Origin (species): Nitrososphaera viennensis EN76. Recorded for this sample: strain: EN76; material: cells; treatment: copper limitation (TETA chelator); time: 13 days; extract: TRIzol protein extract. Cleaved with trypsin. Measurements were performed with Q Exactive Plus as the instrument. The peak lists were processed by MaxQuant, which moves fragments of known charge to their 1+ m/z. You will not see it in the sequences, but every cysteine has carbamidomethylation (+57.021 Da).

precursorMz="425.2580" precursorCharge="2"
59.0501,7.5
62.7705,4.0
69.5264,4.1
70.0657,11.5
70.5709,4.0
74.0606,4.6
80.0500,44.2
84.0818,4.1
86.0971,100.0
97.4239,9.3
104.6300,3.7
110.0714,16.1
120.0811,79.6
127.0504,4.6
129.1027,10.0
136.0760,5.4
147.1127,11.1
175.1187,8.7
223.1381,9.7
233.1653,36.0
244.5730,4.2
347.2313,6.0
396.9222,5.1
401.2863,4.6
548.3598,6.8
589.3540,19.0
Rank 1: FILETVK
Confidence: 80%
Neutral mass: 848.501 Da
Fragment matches: 86.0971 imm L/I; 120.0811 imm F; 233.1653 a2+; 589.3540 y5+; 147.1127 y1+; 129.1027 y1-H2O+; 347.2313 y3+; 74.0606 imm T; 84.0818 imm K-NH3